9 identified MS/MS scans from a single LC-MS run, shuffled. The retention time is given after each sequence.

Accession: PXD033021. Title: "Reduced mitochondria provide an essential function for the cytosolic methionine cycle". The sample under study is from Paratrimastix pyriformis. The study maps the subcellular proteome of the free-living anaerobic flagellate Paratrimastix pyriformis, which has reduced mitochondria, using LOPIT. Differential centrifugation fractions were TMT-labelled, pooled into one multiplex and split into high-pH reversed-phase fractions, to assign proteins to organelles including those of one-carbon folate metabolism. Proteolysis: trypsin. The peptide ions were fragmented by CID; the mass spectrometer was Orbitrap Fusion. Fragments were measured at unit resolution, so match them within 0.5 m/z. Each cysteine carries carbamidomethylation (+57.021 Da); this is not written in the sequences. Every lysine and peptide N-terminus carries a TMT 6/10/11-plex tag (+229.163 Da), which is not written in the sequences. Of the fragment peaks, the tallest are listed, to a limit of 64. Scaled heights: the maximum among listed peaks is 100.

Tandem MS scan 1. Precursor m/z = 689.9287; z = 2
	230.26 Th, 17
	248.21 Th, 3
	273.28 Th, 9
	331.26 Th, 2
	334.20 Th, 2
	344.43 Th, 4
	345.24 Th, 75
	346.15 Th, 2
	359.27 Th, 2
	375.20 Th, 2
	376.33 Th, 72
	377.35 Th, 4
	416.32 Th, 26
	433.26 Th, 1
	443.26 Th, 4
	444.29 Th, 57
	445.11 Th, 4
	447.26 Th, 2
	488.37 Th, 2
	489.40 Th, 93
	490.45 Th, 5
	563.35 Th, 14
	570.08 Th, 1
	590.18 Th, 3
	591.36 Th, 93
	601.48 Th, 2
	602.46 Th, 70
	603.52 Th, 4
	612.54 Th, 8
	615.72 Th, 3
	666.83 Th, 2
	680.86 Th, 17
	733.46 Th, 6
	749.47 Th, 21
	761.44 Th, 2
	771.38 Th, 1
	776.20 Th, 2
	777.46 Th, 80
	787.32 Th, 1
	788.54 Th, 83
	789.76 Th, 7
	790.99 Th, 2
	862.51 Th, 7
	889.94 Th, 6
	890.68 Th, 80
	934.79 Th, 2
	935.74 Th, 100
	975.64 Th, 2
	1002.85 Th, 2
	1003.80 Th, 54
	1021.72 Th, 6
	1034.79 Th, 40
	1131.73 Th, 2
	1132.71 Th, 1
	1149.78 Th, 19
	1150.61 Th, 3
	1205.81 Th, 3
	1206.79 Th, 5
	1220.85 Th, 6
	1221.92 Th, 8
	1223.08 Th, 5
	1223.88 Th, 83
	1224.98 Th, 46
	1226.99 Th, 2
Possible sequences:
1. DVFWIIK (prob. 0.99)
Ions assigned:
- 935.74: y5
- 591.36: b3
- 489.40: y2
- 788.54: y4
- 777.46: b4
- 890.68: b5
- 345.24: b1
- 376.33: y1
- 602.46: y3
- 444.29: b2
- 1034.79: y6
- 416.32: a2
- 749.47: a4
- 680.86: parent-H2O 2+
- 563.35: a3
- 862.51: a5
- 490.45: y2 isotope
- 603.52: y3 isotope
- 377.35: y1 isotope
- 445.11: b2 isotope
- 975.64: a6
- 359.27: y1-NH3
RT: 138.5 min

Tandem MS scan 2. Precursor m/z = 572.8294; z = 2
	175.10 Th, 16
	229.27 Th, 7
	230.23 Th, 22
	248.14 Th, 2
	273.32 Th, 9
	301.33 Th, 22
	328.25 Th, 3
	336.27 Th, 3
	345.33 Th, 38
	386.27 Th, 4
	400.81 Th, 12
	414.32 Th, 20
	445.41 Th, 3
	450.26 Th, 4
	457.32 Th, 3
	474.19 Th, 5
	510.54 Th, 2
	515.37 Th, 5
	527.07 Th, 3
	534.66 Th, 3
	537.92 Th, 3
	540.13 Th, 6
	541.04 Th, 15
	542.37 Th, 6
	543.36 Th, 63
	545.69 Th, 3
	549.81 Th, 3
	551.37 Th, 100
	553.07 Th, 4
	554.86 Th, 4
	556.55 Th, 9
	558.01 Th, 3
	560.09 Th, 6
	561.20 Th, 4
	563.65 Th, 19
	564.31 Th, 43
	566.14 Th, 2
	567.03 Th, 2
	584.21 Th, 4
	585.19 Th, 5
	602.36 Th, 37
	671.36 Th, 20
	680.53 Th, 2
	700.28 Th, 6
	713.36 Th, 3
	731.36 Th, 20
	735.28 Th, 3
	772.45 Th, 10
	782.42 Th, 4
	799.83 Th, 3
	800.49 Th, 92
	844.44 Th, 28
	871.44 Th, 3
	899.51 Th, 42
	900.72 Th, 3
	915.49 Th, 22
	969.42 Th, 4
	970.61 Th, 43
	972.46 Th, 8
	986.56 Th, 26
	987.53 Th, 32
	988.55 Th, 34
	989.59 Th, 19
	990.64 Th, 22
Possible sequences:
1. ALEQEVAR (prob. 0.99)
Ions assigned:
- 800.49: b5
- 543.36: b3
- 564.31: parent-H2O 2+
- 970.61: b7
- 899.51: b6
- 345.33: y3
- 602.36: y5
- 844.44: y7
- 301.33: b1
- 414.32: b2
- 731.36: y6
- 671.36: b4
- 175.10: y1
- 772.45: a5
- 273.32: a1
- 515.37: a3
- 386.27: a2
- 782.42: b5-H2O
- 328.25: y3-NH3
- 457.32: y4-NH3
- 713.36: y6-H2O
RT: 55.6 min

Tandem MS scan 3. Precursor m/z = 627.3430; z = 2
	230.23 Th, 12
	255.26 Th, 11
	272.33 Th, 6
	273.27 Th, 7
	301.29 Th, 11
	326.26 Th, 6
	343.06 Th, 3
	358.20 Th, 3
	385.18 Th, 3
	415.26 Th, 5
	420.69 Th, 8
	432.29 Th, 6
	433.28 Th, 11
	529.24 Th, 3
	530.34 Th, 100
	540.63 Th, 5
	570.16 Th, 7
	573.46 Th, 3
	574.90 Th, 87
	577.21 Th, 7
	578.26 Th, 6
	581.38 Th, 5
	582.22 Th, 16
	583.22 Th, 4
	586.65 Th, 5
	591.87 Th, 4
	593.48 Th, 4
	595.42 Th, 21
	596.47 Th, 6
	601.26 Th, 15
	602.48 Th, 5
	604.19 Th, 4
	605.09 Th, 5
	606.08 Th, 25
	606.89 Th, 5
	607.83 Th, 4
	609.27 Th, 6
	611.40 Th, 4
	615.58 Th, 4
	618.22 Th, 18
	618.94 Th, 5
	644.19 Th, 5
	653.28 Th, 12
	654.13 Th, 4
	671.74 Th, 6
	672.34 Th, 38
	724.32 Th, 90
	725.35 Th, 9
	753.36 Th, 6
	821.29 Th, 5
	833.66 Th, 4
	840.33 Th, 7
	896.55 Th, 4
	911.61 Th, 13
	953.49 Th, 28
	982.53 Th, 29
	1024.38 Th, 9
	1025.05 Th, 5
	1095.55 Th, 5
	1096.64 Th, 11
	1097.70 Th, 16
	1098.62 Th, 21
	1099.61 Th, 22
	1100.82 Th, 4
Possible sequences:
1. AGGDAAPAAAPR (prob. 0.99)
Ions assigned:
- 530.34: b4
- 724.32: y8
- 672.34: b6
- 982.53: b10
- 953.49: y11
- 618.22: parent-H2O 2+
- 582.22: y6
- 601.26: b5
- 911.61: b9
- 653.28: y7
- 301.29: b1
- 255.26: y2-NH3
- 725.35: y8 isotope
- 273.27: a1
- 840.33: b8
- 272.33: y2
- 326.26: y3-NH3
- 415.26: b3
- 896.55: y10
- 654.13: y7 isotope
- 573.46: a5
- 343.06: y3
- 358.20: b2
RT: 41.4 min

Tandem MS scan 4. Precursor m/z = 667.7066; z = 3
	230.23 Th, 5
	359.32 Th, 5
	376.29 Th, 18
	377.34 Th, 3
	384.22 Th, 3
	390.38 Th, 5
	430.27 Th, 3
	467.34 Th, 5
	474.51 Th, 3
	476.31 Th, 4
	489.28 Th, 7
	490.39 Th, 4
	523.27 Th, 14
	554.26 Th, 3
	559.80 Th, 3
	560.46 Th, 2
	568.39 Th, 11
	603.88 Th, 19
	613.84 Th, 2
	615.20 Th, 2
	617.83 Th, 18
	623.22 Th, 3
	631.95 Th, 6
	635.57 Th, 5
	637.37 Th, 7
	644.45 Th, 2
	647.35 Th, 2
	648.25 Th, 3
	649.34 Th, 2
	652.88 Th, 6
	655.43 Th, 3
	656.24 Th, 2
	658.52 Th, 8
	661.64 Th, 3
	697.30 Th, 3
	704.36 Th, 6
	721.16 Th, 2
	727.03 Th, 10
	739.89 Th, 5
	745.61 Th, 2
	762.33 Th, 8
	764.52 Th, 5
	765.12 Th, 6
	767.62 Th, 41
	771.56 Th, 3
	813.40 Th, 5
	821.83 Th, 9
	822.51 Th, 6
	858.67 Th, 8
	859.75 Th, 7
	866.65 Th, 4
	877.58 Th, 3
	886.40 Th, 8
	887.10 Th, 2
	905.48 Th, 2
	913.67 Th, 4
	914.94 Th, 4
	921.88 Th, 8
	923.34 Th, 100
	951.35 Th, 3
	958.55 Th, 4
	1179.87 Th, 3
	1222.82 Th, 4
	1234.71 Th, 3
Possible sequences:
1. ETYRPVCVPFFK (prob. 0.99)
Ions assigned:
- 767.62: y4
- 617.83: b8 2+
- 376.29: y1
- 523.27: y2
- 568.39: b7 2+
- 821.83: y11 2+
- 739.89: b10 2+
- 1222.82: y8
- 866.65: y5
- 771.56: y10 2+
- 377.34: y1 isotope
- 1234.71: b8
RT: 106.1 min

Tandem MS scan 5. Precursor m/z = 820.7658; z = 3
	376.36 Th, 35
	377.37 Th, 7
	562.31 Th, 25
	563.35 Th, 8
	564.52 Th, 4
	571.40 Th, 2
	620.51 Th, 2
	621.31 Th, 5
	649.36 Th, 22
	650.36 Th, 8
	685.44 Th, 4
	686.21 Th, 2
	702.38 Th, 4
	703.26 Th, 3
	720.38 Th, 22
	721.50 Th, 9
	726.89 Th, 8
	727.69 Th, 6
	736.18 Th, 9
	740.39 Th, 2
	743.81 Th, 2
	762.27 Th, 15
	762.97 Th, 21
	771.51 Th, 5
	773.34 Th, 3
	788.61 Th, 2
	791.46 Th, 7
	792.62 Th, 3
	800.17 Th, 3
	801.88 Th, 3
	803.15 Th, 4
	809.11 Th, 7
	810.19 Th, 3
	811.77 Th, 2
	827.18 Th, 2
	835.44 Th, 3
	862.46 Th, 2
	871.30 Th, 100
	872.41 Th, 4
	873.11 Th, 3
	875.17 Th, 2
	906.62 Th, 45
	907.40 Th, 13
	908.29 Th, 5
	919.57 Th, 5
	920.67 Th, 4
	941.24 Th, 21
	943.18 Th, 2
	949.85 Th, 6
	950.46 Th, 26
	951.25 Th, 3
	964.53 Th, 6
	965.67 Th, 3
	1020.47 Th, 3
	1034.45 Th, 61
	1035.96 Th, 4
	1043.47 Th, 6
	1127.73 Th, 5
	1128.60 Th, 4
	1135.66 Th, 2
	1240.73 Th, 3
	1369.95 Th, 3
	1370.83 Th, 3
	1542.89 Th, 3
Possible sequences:
1. ETNNLYYLETAQAASWK (prob. 0.99)
Ions assigned:
- 871.30: b13 2+
- 1034.45: b16-H2O 2+
- 906.62: b14 2+
- 376.36: y1
- 950.46: b15 2+
- 562.31: y2
- 649.36: y3
- 720.38: y4
- 941.24: b15-H2O 2+
- 762.27: b11-H2O 2+
- 736.18: b10 2+
- 721.50: y4 isotope
- 563.35: y2 isotope
- 650.36: y3 isotope
- 726.89: b10-H2O 2+
- 377.37: y1 isotope
- 791.46: y5
- 964.53: b6
- 919.57: y6
- 771.51: b11 2+
- 702.38: y4-H2O
- 685.44: b9 2+
- 792.62: y5 isotope
- 835.44: b12 2+
- 965.67: b6 isotope
- 1240.73: b8
RT: 123.3 min

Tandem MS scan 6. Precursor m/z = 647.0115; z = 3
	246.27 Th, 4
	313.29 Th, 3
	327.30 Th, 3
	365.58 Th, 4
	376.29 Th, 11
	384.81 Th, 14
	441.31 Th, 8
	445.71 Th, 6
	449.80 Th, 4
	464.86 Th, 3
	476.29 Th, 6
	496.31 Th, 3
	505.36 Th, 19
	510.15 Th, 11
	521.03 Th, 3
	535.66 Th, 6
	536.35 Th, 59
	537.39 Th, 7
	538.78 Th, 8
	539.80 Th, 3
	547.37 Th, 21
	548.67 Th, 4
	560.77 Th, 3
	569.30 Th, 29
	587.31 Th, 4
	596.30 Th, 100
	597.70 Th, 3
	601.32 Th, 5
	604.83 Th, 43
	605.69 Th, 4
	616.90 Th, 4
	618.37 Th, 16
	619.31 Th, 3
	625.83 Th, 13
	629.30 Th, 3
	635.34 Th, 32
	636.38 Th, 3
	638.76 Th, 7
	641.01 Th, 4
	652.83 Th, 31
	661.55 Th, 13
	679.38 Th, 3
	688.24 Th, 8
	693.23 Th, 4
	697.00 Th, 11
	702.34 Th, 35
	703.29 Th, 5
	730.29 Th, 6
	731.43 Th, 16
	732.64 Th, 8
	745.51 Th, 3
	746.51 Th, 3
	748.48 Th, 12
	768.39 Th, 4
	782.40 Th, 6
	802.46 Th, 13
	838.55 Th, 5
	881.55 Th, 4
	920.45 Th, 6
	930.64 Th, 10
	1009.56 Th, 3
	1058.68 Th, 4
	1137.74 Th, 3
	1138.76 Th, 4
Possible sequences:
1. TQGHDLQQALAATEAR (prob. 0.99)
Ions assigned:
- 596.30: b9-H2O 2+ or b9-NH3 2+
- 604.83: b9 2+
- 652.83: b10-H2O 2+ or b10-NH3 2+
- 569.30: b8 2+
- 547.37: y5
- 505.36: b7 2+
- 731.43: y7
- 618.37: y6
- 384.81: b5 2+
- 802.46: y8
- 661.55: b10 2+
- 697.00: b11 2+
- 930.64: y9
- 688.24: b11-H2O 2+ or b11-NH3 2+
- 476.29: y4
- 601.32: y6-NH3
- 246.27: y2
- 881.55: b6
- 1058.68: y10
- 768.39: b5
- 1137.74: b8
- 619.31: y6 isotope
- 327.30: b4 2+
- 1009.56: b7
RT: 72.8 min

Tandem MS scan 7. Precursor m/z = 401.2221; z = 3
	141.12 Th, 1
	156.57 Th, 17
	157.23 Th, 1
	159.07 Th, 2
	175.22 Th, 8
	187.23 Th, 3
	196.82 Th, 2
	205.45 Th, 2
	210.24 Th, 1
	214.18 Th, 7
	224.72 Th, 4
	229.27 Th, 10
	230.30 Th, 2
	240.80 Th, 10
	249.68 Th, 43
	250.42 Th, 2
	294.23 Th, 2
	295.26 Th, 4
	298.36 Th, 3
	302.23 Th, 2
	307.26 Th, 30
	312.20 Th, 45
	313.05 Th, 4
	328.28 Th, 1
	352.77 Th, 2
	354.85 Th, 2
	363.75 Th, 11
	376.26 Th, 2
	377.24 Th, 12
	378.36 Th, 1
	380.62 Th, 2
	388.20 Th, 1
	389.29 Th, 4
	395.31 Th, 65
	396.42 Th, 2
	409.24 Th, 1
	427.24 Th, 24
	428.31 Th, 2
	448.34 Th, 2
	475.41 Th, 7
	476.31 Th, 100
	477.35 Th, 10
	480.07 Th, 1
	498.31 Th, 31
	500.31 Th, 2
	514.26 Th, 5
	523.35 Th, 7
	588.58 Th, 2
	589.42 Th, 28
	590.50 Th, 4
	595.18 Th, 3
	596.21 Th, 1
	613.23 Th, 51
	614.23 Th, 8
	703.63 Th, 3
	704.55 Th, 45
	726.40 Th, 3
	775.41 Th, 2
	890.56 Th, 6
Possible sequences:
1. FVLDADHR (prob. 0.99)
Ions assigned:
- 476.31: b2
- 395.31: parent-H2O 3+
- 613.23: y5
- 704.55: b4
- 312.20: y2
- 249.68: y4 2+
- 498.31: y4
- 307.26: y5 2+
- 589.42: b3
- 427.24: y3
- 156.57: y2 2+
- 377.24: b1
- 363.75: y6 2+
- 240.80: y4-H2O 2+
- 477.35: b2 isotope
- 614.23: y5 isotope
- 175.22: y1
- 214.18: y3 2+
- 890.56: b6
- 514.26: b7 2+
- 590.50: b3 isotope
- 726.40: y6
- 352.77: b4 2+
- 775.41: b5
- 294.23: y2-H2O
- 428.31: y3 isotope
- 378.36: b1 isotope
RT: 68.2 min

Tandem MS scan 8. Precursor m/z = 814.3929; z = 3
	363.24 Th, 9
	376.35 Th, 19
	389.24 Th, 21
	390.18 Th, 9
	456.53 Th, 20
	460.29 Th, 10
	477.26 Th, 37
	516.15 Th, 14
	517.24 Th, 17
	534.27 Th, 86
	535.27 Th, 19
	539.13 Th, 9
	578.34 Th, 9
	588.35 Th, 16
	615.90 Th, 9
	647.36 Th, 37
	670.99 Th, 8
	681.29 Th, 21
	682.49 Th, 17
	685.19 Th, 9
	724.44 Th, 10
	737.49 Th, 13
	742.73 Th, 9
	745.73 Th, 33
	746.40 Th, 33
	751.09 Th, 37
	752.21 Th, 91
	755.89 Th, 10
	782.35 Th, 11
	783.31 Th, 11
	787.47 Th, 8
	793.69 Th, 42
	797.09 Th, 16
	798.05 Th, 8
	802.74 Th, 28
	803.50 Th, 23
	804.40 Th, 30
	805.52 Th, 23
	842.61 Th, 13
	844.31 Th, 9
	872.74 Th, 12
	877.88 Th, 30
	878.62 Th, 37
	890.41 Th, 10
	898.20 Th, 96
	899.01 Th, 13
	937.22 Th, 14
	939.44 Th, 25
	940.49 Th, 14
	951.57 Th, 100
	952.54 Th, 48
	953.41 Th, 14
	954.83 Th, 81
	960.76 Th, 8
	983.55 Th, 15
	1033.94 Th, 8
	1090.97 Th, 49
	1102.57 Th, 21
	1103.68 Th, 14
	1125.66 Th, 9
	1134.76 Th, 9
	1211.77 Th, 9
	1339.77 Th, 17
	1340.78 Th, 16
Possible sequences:
1. MVQTDFPYQYEYLGNTSR (prob. 0.99)
Ions assigned:
- 951.57: b6
- 898.20: b12 2+
- 752.21: b10 2+
- 534.27: y5
- 954.83: b13 2+
- 1090.97: b16 2+
- 952.54: b6 isotope
- 477.26: y4
- 647.36: y6
- 745.73: y12 2+
- 804.40: b5
- 939.44: y8
- 1102.57: y9
- 535.27: y5 isotope
- 1339.77: b9
- 517.24: y5-NH3
- 1340.78: b9 isotope
- 588.35: b3
- 940.49: y8 isotope
- 1103.68: y9 isotope
- 460.29: b2
- 615.90: y10 2+
- 363.24: y3
RT: 122.2 min

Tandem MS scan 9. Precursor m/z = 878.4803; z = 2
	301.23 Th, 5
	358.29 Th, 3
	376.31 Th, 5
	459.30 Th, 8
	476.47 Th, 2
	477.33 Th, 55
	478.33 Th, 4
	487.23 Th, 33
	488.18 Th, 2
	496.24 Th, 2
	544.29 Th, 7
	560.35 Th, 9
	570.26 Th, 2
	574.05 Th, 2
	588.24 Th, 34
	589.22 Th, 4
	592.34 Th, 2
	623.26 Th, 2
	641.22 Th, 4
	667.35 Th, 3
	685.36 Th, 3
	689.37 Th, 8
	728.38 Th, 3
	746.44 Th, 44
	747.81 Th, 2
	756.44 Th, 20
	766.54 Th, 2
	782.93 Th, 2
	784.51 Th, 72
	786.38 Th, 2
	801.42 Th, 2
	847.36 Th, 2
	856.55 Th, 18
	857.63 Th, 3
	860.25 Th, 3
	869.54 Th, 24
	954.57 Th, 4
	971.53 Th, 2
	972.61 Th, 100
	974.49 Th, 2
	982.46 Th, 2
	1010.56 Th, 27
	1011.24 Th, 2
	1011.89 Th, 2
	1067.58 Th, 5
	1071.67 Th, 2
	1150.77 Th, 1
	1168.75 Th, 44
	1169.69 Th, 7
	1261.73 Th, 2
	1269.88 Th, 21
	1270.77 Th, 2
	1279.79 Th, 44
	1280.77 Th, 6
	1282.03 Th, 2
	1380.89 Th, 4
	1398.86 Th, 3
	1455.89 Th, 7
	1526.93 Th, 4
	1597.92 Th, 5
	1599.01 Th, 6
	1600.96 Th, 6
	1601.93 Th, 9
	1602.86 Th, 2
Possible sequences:
1. AGETPVPEGPDTK (prob. 0.99)
Ions assigned:
- 972.61: y7
- 784.51: b6
- 477.33: y2
- 1168.75: y9
- 746.44: y5
- 1279.79: b11
- 588.24: b4
- 487.23: b3
- 1010.56: b8
- 869.54: parent-H2O 2+
- 1269.88: y10
- 756.44: a6
- 560.35: a4
- 459.30: a3 or y2-H2O
- 689.37: y4
- 1169.69: y9 isotope
- 1455.89: y12
- 1280.77: b11 isotope
- 376.31: y1
- 301.23: b1
- 1067.58: b9
- 954.57: y7-H2O
- 478.33: y2 isotope
- 589.22: b4 isotope
- 1398.86: y11
- 667.35: b5-H2O
- 685.36: b5
- 488.18: b3 isotope
- 1071.67: y8
- 570.26: b4-H2O
- 766.54: b6-H2O
- 1261.73: b11-H2O
- 1270.77: y10 isotope
- 592.34: y3
RT: 71.5 min